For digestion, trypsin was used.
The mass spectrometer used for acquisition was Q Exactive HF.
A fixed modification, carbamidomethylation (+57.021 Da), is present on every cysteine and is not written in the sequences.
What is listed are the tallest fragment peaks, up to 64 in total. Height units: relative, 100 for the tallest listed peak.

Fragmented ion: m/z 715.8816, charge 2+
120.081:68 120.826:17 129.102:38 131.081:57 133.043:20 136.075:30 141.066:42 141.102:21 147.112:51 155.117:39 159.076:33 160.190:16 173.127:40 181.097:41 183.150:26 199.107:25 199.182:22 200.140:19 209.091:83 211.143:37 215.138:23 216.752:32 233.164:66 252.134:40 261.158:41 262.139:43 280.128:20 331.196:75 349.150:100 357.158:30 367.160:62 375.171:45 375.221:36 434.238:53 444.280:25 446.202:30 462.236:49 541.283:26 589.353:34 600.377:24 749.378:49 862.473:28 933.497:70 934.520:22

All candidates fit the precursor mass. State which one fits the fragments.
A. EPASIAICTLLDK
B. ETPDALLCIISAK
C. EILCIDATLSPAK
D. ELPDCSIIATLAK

Choose A, EPASIAICTLLDK. Count the b and y ions that match: 7 for A, 1 for B, 1 for C and 1 for D.

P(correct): 0.99
Peak annotations:
y1-H2O+: 129.102
imm C(cam): 133.043
y1+: 147.112
a2+: 199.107
b2-H2O+: 209.091
y2+: 262.139
b3-H2O+: 280.128
ICT-H2O internal: 357.158
b4-H2O+: 367.160
ICT internal: 375.171
y3+: 375.221
AICT internal: 446.202
y5+: 589.353
y6+: 749.378
y7+: 862.473
y8+: 933.497